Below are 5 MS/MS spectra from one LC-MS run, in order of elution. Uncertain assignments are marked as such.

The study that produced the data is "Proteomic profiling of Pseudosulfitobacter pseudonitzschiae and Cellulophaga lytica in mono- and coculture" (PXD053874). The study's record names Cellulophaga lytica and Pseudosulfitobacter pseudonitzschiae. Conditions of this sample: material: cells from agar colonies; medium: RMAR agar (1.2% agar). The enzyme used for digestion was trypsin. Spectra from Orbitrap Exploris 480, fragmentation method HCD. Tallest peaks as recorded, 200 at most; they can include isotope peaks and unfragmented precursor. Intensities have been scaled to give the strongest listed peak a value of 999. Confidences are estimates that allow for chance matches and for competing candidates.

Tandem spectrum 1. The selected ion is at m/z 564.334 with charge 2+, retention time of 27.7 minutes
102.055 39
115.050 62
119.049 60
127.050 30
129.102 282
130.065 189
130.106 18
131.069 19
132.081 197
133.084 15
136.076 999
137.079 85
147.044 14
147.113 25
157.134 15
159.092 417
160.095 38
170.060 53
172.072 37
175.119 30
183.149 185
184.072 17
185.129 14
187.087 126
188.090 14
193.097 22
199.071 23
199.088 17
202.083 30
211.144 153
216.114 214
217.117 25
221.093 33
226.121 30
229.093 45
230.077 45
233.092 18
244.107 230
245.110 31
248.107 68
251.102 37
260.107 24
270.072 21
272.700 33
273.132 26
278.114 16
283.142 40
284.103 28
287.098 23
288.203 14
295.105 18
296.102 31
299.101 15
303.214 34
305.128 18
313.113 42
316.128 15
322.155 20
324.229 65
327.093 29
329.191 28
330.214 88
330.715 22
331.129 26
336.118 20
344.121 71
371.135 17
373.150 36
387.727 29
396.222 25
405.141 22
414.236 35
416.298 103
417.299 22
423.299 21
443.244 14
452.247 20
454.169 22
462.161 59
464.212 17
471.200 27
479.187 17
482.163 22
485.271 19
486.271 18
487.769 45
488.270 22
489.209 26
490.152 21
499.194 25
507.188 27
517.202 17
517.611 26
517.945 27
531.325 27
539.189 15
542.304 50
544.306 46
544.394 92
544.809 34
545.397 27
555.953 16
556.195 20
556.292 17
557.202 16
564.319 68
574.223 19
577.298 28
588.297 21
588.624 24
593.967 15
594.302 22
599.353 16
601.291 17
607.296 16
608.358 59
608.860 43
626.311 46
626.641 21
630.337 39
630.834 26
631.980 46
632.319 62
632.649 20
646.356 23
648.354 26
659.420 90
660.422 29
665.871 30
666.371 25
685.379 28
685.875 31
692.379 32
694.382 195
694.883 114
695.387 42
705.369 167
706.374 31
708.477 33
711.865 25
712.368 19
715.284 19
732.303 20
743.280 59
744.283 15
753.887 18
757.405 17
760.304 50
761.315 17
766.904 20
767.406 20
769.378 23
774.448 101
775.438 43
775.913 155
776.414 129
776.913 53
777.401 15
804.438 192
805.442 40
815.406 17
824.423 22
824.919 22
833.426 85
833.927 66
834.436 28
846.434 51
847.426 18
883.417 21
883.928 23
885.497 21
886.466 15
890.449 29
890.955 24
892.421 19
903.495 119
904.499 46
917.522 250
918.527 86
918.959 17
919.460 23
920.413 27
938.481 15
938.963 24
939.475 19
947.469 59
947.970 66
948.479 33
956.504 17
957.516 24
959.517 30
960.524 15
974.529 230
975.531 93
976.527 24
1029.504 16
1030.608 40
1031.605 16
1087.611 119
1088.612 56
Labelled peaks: 175.119 y1 | 329.191 y3 | 542.304 y5 | 705.369 y6 | 804.438 y7 | 917.522 y8 | 1030.608 y9 | 211.144 b2 | 324.229 b3 | 423.299 b4 | 183.149 a2 | 136.076 imm(Y) | 137.079 imm(Y) isotope | 706.374 y6 isotope | 805.442 y7 isotope | 918.527 y8 isotope | 1031.605 y9 isotope
Sequences that fit:
* PIIVYNVPGR 90%
Residues whose order the peaks leave open: N6-V7, P8-G9

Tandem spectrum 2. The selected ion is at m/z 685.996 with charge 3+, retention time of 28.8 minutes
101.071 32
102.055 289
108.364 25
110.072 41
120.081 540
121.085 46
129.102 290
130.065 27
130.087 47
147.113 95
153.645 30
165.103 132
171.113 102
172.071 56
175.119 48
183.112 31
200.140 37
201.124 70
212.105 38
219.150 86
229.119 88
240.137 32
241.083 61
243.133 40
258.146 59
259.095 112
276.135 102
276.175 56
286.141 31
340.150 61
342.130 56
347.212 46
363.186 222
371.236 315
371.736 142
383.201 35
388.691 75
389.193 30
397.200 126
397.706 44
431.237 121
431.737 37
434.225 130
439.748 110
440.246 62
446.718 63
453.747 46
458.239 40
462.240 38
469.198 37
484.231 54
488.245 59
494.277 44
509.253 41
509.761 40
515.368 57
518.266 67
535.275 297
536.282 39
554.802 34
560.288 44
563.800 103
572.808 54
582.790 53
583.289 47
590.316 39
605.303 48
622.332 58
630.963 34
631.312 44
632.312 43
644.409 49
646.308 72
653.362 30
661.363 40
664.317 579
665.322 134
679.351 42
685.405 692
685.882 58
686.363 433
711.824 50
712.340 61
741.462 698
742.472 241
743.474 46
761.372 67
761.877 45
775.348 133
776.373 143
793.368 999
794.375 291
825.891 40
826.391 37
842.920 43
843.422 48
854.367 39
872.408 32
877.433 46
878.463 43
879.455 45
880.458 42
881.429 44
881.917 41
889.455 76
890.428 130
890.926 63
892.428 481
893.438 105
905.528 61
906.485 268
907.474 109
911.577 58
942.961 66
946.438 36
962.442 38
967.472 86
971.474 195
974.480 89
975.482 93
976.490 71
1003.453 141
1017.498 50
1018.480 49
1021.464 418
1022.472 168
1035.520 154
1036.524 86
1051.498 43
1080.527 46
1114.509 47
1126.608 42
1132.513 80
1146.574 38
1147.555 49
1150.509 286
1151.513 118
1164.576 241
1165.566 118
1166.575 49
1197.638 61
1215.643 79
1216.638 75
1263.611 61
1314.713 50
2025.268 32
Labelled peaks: none made
Sequences that fit: no peptide assigned

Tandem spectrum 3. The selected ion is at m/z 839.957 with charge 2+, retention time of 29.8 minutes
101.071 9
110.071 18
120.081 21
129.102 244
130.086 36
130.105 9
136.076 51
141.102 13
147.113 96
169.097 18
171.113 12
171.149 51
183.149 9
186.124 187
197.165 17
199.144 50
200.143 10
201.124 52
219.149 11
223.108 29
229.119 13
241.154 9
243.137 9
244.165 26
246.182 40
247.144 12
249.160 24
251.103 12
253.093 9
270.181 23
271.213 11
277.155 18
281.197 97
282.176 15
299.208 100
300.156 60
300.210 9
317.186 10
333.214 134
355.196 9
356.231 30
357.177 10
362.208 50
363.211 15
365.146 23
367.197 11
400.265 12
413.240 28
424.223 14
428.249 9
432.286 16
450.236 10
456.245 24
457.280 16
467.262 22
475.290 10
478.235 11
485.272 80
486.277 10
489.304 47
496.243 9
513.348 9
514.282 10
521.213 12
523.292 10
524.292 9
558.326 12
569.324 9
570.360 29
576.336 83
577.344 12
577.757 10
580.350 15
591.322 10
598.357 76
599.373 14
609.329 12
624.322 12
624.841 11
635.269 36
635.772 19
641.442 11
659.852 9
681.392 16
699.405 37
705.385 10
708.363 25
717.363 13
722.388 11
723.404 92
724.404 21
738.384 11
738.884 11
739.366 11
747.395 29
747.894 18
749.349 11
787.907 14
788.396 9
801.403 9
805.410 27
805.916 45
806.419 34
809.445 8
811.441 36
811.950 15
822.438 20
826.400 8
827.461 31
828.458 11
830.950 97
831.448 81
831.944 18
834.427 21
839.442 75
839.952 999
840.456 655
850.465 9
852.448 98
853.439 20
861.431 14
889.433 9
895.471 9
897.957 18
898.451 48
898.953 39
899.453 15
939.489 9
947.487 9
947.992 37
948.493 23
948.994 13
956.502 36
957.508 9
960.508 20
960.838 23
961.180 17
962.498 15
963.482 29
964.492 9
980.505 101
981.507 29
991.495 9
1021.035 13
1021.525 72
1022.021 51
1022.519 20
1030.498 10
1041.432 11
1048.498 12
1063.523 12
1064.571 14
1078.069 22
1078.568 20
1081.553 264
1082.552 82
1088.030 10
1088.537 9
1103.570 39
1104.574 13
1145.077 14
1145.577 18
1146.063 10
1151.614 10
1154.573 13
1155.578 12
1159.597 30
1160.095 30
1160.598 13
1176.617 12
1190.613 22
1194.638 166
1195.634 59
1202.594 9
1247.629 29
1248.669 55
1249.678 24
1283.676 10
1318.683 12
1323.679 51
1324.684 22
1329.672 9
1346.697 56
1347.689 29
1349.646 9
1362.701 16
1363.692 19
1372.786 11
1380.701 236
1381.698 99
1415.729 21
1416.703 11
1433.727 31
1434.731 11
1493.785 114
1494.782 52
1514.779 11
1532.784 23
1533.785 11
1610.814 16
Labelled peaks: none made
Sequences that fit: unidentified

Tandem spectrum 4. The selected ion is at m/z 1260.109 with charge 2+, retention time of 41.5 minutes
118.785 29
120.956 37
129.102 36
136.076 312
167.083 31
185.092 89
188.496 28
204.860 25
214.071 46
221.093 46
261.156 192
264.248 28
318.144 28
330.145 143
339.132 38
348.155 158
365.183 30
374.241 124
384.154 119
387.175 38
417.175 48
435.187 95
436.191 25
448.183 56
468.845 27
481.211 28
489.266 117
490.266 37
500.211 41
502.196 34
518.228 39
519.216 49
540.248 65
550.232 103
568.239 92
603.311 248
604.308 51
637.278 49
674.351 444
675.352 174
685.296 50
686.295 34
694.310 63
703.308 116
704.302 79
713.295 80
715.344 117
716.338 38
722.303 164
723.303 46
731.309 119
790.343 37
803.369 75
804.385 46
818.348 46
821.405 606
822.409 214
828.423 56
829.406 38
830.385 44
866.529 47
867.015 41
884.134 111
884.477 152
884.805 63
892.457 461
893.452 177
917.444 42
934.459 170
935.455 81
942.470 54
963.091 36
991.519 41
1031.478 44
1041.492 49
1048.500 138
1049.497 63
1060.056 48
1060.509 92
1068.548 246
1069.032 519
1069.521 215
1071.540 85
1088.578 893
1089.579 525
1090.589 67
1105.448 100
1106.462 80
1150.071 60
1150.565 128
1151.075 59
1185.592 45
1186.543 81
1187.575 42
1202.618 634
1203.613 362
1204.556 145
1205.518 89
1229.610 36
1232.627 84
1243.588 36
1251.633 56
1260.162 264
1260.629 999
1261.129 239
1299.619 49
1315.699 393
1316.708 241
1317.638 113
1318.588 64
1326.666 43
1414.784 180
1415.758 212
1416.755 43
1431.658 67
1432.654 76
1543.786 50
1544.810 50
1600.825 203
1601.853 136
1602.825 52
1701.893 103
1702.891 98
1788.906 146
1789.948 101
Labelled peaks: none made
Sequences that fit: unassigned

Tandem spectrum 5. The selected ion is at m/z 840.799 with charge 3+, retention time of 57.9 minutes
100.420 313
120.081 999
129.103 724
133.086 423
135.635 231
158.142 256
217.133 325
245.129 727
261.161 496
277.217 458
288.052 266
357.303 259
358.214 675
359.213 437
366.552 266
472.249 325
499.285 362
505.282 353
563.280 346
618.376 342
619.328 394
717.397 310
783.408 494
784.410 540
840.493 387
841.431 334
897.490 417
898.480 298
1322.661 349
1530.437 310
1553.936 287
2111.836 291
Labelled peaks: none made
Sequences that fit: not identified